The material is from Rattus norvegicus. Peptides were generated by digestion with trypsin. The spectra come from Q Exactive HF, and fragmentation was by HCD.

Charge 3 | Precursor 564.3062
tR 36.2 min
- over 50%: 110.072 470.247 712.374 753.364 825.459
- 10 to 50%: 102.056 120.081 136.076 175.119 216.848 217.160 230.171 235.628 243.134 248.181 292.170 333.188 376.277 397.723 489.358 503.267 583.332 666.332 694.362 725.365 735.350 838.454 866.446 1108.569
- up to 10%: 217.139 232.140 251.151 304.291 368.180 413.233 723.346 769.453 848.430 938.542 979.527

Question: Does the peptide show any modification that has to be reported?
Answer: Affirmative: a TMT 6/10/11-plex tag on the N-terminus.

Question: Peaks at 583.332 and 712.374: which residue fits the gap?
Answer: The spacing of 129.042 matches glutamate (E), whose residue mass is 129.043.

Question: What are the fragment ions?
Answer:
102.056,immonium E
110.072,immonium H
136.076,immonium Y
175.119,y1
230.171,intact tag
232.140,y2
235.628,y4^2+
243.134,int LE
251.151,int IH
292.170,y5^2+
333.188,y3
413.233,y7^2+
470.247,y4
503.267,b3
583.332,y5
666.332,b4
694.362,y6-18
712.374,y6
725.365,a5
735.350,b5-18
753.364,b5
825.459,y7
838.454,a6
848.430,b6-18
866.446,b6
938.542,y8
979.527,b7
1108.569,b8

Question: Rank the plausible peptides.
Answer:
1. [TMT6plex]-GTDYSILEIHTGR (99%)

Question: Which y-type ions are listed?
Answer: y1, y2, y3, y4, y5, y6, y7 and y8.